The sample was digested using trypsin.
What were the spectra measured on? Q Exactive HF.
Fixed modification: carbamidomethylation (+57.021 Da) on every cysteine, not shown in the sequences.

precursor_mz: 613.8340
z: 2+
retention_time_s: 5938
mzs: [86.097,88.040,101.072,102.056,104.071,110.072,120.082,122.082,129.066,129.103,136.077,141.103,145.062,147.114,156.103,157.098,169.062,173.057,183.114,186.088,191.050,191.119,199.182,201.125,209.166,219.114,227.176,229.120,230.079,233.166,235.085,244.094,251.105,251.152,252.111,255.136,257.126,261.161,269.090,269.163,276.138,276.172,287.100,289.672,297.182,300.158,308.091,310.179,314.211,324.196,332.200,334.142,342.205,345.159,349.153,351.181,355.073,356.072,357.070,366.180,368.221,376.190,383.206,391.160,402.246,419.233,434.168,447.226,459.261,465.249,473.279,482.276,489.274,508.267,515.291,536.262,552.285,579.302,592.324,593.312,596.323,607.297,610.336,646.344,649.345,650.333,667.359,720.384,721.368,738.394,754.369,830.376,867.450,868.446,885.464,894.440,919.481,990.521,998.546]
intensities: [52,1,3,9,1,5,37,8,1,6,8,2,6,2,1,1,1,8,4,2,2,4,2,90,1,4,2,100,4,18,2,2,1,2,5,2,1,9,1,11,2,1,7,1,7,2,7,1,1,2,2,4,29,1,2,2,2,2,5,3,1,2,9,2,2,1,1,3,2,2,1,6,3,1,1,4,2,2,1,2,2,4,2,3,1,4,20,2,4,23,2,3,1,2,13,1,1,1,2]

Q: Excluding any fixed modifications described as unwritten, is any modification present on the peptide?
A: Modifications to report: none.

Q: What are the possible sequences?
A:
- DLLFAGQVNHL	99%

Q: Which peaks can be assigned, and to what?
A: imm(L/I) at 86.097; a1 at 88.040; imm(Q) at 101.072; imm(H) at 110.072; imm(F) at 120.082; int AG at 129.066; int GQ at 186.088; int FA-CO at 191.119; int LL-CO at 199.182; a2 at 201.125; int FA at 219.114; int LL at 227.176; b2 at 229.120; int LF-CO at 233.166; y2-H2O at 251.152; int NH at 252.111; int AGQ at 257.126; int LF at 261.161; y2 at 269.163; int FAG at 276.138; a3 at 314.211; b3-H2O at 324.196; int LFA at 332.200; b3 at 342.205; int VNH at 351.181; y3-NH3 at 366.180; y3 at 383.206; y4-NH3 at 465.249; y4 at 482.276; b4 at 489.274; y5-NH3 at 593.312; y5 at 610.336; y6-NH3 at 650.333; y6 at 667.359; y7-NH3 at 721.368; y7 at 738.394; y8 at 885.464; y9 at 998.546

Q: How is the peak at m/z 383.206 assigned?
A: m/z 383.206, ion y3, the last 3 residues (NHL), charge 1+.

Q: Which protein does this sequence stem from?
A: Serpin-4, putative (IscW_ISCW023623, B7QL36, Ixodes scapularis), residues 383 to 393; number of other genes with the same peptide: 1.

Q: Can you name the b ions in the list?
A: b2, b3 and b4.